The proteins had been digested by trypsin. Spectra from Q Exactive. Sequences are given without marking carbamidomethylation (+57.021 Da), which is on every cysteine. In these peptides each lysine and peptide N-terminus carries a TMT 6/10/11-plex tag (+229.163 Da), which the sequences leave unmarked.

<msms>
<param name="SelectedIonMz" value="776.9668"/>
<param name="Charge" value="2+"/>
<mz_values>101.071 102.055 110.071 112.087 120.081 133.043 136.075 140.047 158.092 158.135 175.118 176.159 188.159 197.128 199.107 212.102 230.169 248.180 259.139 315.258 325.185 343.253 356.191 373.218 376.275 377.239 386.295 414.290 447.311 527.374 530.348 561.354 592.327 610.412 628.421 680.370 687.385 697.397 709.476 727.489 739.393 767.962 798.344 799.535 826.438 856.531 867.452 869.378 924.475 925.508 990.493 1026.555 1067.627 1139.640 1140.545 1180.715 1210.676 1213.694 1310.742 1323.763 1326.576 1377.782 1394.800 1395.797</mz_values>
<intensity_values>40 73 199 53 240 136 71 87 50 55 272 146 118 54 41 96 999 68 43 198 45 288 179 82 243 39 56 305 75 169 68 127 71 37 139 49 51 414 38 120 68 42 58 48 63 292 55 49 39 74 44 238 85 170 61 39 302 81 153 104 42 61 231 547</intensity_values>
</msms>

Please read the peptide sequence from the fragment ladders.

Precursor at m/z 776.9668 and 2+, hence neutral mass 1551.919 Da.

y series from the C-terminal end, starting value H2O + H+ (19.018):
y1 175.118: +156.100 = R
y3 373.218: +198.100 = a gap that fits P + T (order open)
y 697.397: +324.179 = a stretch that the mass alone does not identify
y 826.438: +129.041 = E
y 925.508: +99.070 = V
y 1026.555: +101.047 = T
y 1139.640: +113.085 = L/I
y 1210.676: +71.036 = A
Gap between the last y ion and the whole peptide (MH+): 342.25 = L/I with the terminal +229.16

Take a proton (1.007) as the start and read the b series from the N-terminus:
b1 343.253: +342.246 = L/I with the terminal +229.16
b2 414.290: +71.037 = A
b3 527.374: +113.084 = L/I
b4 628.421: +101.047 = T
b5 727.489: +99.068 = V
b6 856.531: +129.042 = E
b8 1067.627: +211.096 = a gap that fits N + P (order open)
b9 1180.715: +113.088 = L/I
Last b -> MH+ - H2O (whole peptide): 354.20 = a stretch that the mass alone does not identify

Sequence with mass gaps: LALTVE[211.096 Da]L[198.100 Da]R. Any L could be I.

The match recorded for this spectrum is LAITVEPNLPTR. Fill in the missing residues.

PN accounts for the 211.096 gap (calc. 211.096).
PT accounts for the 198.100 gap (calc. 198.100).
The whole peptide comes to 1551.919 Da, against 1551.919 measured.

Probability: 99%
Interpreted peaks: 102.055 is E immonium; 112.087 is R-NH3 immonium; 158.092 is y1-NH3; 175.118 is y1; 199.107 is internal PT; 212.102 is internal PN; 230.169 is whole tag; 259.139 is y2-NH3; 315.258 is a1; 325.185 is internal PNL; 343.253 is b1; 356.191 is y3-NH3; 373.218 is y3; 386.295 is a2; 414.290 is b2; 527.374 is b3; 610.412 is b4-H2O; 628.421 is b4; 680.370 is y6-NH3; 697.397 is y6; 709.476 is b5-H2O; 727.489 is b5; 767.962 is prec-H2O 2+; 826.438 is y7; 856.531 is b6; 925.508 is y8; 1026.555 is y9; 1067.627 is b8; 1139.640 is y10; 1180.715 is b9; 1210.676 is y11